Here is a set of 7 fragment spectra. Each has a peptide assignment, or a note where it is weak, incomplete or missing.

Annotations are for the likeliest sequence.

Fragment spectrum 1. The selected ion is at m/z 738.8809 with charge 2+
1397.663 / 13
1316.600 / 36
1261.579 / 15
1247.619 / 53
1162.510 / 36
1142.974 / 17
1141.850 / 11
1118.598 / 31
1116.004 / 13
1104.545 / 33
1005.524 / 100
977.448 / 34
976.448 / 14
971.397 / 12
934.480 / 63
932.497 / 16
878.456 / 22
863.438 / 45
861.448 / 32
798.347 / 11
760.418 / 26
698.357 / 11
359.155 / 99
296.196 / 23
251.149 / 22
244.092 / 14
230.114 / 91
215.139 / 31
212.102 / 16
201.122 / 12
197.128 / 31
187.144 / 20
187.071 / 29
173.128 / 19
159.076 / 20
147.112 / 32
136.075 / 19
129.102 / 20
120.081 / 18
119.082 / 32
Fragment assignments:
m/z 147.112: y1
m/z 863.438: y8
m/z 934.480: y9
m/z 1005.524: y10
m/z 1118.598: y11
m/z 230.114: b2
m/z 359.155: b3
m/z 129.102: y1-H2O
m/z 212.102: b2-H2O
m/z 173.128: internal TV-CO
m/z 201.122: internal TV
Proposed peptide: TQEIAATS[Formyl]STVNVK
Assignment confidence: 0.10
Not ruled out: TQEIAATSS[Formyl]TVNVK (0.10); TQEIAATSST[Formyl]VNVK (0.05); TQEIAAT[Formyl]SSTVNVK (0.05)
Same sequence; the site is what is uncertain.
Neutral mass: 1475.747 Da

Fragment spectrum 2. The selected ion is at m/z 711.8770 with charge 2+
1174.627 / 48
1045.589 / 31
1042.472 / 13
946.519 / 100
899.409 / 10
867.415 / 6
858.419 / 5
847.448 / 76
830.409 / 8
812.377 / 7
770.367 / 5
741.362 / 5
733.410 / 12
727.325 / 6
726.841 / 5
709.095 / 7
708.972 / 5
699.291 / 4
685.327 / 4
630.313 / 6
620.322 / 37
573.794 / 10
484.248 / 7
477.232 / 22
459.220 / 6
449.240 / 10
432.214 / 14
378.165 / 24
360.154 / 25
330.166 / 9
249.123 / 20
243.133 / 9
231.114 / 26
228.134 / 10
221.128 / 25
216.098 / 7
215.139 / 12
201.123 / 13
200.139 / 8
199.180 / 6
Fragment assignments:
m/z 620.322: y6
m/z 733.410: y7
m/z 847.448: y8
m/z 946.519: y9
m/z 1045.589: y10
m/z 1174.627: y11
m/z 249.123: b2
m/z 378.165: b3
m/z 477.232: b4
m/z 231.114: b2-H2O
m/z 360.154: b3-H2O
m/z 459.220: b4-H2O
m/z 221.128: a2
m/z 449.240: a4
m/z 200.139: internal NL-CO
m/z 228.134: internal NL
m/z 330.166: internal TEV
Proposed peptide: FTEVVNLGTTS[Formyl]VK
Assignment confidence: 0.40
Not ruled out: FTEVVNLGT[Formyl]TSVK (0.25); FTEVVNLGTT[Formyl]SVK (0.25)
Same sequence; the site is what is uncertain.
Neutral mass: 1421.739 Da

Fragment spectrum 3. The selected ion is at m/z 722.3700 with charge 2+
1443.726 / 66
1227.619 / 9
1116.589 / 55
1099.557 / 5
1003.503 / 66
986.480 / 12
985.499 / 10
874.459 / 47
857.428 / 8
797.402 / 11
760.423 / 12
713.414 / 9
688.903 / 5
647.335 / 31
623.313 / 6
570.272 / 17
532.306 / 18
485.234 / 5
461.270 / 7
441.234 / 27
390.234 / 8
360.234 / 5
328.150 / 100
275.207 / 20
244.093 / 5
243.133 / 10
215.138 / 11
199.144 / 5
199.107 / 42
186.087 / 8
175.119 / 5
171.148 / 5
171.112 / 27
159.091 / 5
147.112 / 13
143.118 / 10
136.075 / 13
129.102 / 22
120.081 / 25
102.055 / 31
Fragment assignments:
m/z 147.112: y1
m/z 275.207: y2
m/z 390.234: y3
m/z 461.270: y4
m/z 532.306: y5
m/z 647.335: y6
m/z 760.423: y7
m/z 874.459: y8
m/z 1003.503: y9
m/z 1116.589: y10
m/z 623.313: y11++
m/z 199.107: b2
m/z 328.150: b3
m/z 441.234: b4
m/z 570.272: b5
m/z 797.402: b7
m/z 129.102: y1-H2O
m/z 857.428: y8-NH3
m/z 985.499: y9-H2O
m/z 986.480: y9-NH3
m/z 1099.557: y10-NH3
m/z 1227.619: y11-H2O
m/z 171.112: a2
m/z 1443.726: p
m/z 215.138: internal IE-CO
m/z 243.133: internal IE
m/z 244.093: internal EN
m/z 102.055: E immonium
Proposed peptide: [Formyl]-GIELENIDAADKK
Assignment confidence: 0.90
Modified residues: formylation on the N-terminus
Theoretical neutral mass: 1442.7253 Da
Explained intensity: 87%
Neutral mass: 1442.725 Da

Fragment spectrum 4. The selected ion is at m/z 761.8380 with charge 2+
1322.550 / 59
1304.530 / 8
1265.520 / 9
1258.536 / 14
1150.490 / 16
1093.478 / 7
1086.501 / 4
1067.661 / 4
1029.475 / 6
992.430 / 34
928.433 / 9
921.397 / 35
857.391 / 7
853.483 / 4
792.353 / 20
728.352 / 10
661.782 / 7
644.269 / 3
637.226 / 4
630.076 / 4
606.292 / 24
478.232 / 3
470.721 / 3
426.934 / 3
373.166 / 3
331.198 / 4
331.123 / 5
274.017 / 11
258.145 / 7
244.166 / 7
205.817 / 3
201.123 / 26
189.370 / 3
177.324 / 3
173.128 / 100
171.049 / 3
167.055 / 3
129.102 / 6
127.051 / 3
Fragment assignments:
m/z 244.166: y2
m/z 331.198: y3
m/z 478.232: y4
m/z 606.292: y6
m/z 792.353: y7
m/z 921.397: y8
m/z 992.430: y9
m/z 1093.478: y10
m/z 1150.490: y11
m/z 1265.520: y12
m/z 1322.550: y13
m/z 661.782: y13++
m/z 201.123: b2
m/z 258.145: b3
m/z 373.166: b4
m/z 129.102: y1-H2O
m/z 728.352: y7-CH4SO
m/z 928.433: y9-CH4SO
m/z 1029.475: y10-CH4SO
m/z 1086.501: y11-CH4SO
m/z 1304.530: y13-H2O
m/z 173.128: a2
m/z 331.123: internal GDGT
Proposed peptide: TVGDGTAEE[Carbamidomethyl]GAM[Oxidation]SPK
Assignment confidence: 0.75
Neutral mass: 1521.661 Da

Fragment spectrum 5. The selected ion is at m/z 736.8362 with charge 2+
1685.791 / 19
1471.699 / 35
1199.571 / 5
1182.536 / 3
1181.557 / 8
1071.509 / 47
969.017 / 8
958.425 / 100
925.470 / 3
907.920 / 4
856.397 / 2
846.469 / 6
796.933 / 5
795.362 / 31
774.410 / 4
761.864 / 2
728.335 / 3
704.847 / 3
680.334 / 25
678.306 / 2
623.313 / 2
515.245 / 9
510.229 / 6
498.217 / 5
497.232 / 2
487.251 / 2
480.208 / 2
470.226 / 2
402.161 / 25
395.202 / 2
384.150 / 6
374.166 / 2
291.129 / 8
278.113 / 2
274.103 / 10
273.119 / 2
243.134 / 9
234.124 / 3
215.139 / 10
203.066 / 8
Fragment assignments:
m/z 510.229: y3
m/z 623.313: y4
m/z 680.334: y5
m/z 795.362: y6
m/z 958.425: y7
m/z 1071.509: y8
m/z 1199.571: y9
m/z 203.066: b2
m/z 274.103: b3
m/z 402.161: b4
m/z 515.245: b5
m/z 678.306: b6
m/z 1181.557: y9-H2O
m/z 1182.536: y9-NH3
m/z 384.150: b4-H2O
m/z 497.232: b5-H2O
m/z 498.217: b5-NH3
m/z 374.166: a4
m/z 487.251: a5
Proposed peptide: SDAQIYDGLD[Carbamidomethyl]YR
Assignment confidence: 0.40
Neutral mass: 1471.658 Da

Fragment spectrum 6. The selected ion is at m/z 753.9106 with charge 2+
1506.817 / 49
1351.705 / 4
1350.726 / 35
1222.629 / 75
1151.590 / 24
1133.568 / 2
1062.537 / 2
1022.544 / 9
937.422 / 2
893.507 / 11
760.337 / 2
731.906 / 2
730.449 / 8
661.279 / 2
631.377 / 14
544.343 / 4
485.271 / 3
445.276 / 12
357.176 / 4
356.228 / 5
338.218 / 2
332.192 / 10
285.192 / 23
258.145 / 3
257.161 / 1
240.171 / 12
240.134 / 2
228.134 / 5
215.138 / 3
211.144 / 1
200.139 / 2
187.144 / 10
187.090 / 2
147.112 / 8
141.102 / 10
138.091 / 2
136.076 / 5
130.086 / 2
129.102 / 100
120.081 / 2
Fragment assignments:
m/z 147.112: y1
m/z 332.192: y3
m/z 445.276: y4
m/z 544.343: y5
m/z 631.377: y6
m/z 730.449: y7
m/z 893.507: y8
m/z 1022.544: y9
m/z 1151.590: y10
m/z 1222.629: y11
m/z 1350.726: y12
m/z 285.192: b2
m/z 356.228: b3
m/z 485.271: b4
m/z 1062.537: b9
m/z 130.086: y1-NH3
m/z 257.161: y2-H2O
m/z 258.145: y2-NH3
m/z 338.218: b3-H2O
m/z 129.102: a1
m/z 1506.817: p
m/z 200.139: internal KA
m/z 136.076: Y immonium
Proposed peptide: [Carbamidomethyl]-VKAEEYVSVLGQK
Assignment confidence: 0.85
Modified residues: carbamidomethylation on the N-terminus
Theoretical neutral mass: 1505.8090 Da
Explained intensity: 85%
Taxon: Flavobacterium johnsoniae
Neutral mass: 1505.807 Da

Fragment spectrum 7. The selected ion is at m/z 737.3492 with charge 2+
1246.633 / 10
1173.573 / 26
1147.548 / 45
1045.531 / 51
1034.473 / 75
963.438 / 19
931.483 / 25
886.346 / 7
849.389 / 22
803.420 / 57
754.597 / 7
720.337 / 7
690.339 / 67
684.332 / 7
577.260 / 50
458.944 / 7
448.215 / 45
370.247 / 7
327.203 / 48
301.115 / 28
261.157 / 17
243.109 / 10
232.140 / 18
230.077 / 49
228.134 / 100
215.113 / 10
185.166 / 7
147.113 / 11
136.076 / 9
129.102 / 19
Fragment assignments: none
Proposed peptide: no reliable match
Neutral mass: 1472.684 Da

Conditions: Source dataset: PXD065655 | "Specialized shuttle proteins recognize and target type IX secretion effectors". The specimen is from Flavobacterium johnsoniae. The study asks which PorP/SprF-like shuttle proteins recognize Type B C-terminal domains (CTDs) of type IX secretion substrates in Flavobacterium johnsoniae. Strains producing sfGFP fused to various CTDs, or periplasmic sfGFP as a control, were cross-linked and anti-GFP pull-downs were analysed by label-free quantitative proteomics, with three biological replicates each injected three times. Digest: trypsin. The instrument in this experiment was Q Exactive Plus. The peak lists were processed by MaxQuant, which moves fragments of known charge to their 1+ m/z.